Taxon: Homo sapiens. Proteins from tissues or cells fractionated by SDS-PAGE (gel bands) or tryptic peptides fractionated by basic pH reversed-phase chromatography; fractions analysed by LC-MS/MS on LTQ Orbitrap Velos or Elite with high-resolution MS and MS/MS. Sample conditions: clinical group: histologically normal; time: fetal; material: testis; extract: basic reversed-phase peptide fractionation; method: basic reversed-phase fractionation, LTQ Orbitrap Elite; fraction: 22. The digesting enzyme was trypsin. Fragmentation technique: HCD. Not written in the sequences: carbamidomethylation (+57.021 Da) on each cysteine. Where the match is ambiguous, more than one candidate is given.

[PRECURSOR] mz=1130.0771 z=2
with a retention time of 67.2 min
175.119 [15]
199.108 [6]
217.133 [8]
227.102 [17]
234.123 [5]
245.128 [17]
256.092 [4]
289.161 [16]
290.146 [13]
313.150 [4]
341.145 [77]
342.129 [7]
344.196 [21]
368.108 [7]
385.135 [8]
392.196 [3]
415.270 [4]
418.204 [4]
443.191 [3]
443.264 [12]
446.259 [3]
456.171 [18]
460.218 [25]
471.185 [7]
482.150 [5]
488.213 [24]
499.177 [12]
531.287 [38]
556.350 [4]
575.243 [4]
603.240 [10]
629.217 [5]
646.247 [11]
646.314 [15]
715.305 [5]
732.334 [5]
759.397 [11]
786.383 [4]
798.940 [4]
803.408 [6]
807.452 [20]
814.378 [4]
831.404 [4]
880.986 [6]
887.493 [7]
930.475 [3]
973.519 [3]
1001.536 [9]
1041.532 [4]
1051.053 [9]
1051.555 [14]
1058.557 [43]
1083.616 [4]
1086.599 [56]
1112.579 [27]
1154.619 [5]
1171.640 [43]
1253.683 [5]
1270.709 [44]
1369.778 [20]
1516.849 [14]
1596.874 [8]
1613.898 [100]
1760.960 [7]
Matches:
- (+43.01)-DPENFPFVVLGNKIDLENR (confident)
PTMs: carbamylation on the N-terminus | Calculated monoisotopic mass: 2258.1331 Da | Precursor error: +2.9 ppm | Intensity explained: 76% | Source protein: Ras-related protein Rab-7a (RAB7A, P51149) | Protein positions: 114-132
Annotated peaks: y1 at 175.119, int(PE-CO) at 199.108, int(FP-CO) at 217.133, int(PE) at 227.102, int(FP) at 245.128, b2 at 256.092, y2 at 289.161, int(PEN) at 341.145, int(PFV) at 344.196, b3 at 385.135, int(FPF) at 392.196, y3 at 418.204, int(PFVV) at 443.264, a4 at 471.185, b4-NH3 at 482.150, int(PENF) at 488.213, b4 at 499.177, y4 at 531.287, int(PFVVL) at 556.350, b5-NH3 at 629.217, b5 at 646.247, y5 at 646.314, int(PENFPF) at 732.334, y6 at 759.397, y14-NH3++ at 798.940, y14++ at 807.452, y15++ at 880.986, y7 at 887.493, y8 at 1001.536, y9-NH3 at 1041.532, y18++ at 1051.053, y18++ 13C at 1051.555, y9 at 1058.557, y10-NH3 at 1154.619, y10 at 1171.640, y11-NH3 at 1253.683, y11 at 1270.709, y12 at 1369.778, y13 at 1516.849, y14-NH3 at 1596.874, y14 at 1613.898, y15 at 1760.960